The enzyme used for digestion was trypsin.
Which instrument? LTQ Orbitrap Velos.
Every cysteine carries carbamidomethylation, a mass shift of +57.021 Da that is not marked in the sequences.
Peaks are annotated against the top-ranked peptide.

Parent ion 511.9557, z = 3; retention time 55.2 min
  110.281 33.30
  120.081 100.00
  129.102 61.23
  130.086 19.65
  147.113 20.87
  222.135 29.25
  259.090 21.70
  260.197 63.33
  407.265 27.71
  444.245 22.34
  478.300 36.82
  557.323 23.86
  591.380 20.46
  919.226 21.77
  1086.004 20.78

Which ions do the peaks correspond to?
y_1 +K 147.113
y_2 +L 260.197
y_3 +F 407.265
y_4 +A 478.300
y_5 +I 591.380
b_4 444.245
b_5 +L 557.323
y_1-H2O 129.102
y_1-NH3 130.086
int. EE 259.090
Imm-F 120.081

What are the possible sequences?
KVESLQEEIAFLK
Reliability: confident
Could also be: none in contention